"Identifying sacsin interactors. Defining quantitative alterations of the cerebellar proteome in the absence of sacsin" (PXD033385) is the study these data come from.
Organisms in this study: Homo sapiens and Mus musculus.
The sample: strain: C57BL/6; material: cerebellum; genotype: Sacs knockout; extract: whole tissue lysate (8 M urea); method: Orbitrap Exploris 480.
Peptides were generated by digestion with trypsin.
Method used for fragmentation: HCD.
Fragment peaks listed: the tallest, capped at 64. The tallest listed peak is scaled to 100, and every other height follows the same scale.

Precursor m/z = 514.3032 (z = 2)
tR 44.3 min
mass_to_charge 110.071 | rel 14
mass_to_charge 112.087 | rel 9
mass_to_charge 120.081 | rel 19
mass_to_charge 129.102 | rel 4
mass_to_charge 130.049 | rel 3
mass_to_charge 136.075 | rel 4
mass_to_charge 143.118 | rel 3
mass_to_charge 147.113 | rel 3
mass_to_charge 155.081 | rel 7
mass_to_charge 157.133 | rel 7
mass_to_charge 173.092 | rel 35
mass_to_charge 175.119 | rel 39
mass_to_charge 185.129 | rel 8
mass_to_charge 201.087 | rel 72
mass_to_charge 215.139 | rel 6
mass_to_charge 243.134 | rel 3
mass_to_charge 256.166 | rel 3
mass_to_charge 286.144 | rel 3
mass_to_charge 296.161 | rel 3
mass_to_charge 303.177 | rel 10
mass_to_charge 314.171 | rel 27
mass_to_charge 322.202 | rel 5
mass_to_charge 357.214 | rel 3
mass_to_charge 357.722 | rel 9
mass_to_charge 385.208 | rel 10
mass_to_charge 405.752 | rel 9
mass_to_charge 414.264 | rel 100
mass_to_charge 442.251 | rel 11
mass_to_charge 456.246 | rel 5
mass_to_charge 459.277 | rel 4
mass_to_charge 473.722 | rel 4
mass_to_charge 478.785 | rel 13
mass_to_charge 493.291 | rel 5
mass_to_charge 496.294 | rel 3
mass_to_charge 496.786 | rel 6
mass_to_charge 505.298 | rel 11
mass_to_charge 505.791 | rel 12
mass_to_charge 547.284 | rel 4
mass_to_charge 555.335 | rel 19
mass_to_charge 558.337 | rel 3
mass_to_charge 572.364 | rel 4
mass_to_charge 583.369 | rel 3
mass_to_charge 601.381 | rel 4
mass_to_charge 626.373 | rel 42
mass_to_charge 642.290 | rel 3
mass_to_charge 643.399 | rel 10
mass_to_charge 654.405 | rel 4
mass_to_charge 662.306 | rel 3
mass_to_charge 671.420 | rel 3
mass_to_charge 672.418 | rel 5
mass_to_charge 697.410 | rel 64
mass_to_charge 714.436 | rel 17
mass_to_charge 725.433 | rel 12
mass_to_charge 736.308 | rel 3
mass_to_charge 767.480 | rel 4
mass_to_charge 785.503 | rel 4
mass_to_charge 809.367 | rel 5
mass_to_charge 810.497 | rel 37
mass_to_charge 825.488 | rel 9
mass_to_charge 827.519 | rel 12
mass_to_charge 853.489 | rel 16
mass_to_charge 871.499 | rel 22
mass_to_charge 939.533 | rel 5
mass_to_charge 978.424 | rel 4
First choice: AELAALRQR
Match probability: 0.99
Mods: none; Formula: C43H78N16O13; Calculated monoisotopic mass: 1026.5934 Da; Mass error: -1.5 ppm; Share of listed intensity explained: 82%; Bond coverage: 8 of 8; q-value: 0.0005; Neutral mass: 1026.592 Da; Residues the ladder does not order: none
Fragment assignments:
175.119  y(1)
303.177  y(2)
459.277  y(3)
572.364  y(4)
643.399  y(5)
322.202  y(5) 2+
714.436  y(6)
357.722  y(6) 2+
827.519  y(7)
414.264  y(7) 2+
478.785  y(8) 2+
201.087  b(2)
314.171  b(3)
385.208  b(4)
456.246  b(5)
725.433  b(7)
853.489  b(8)
442.251  y(3)-NH3
555.335  y(4)-NH3
626.373  y(5)-NH3
697.410  y(6)-NH3
810.497  y(7)-NH3
405.752  y(7)-NH3 2+
939.533  y(8)-NH3
296.161  b(3)-H2O
173.092  a(2)
357.214  a(4)
825.488  a(8)
505.298  prec-H2O 2+
505.791  prec-NH3 2+
157.133  internal LA-CO
185.129  internal LA
215.139  internal EL-CO
243.134  internal EL
256.166  internal LAA
112.087  imm R-NH3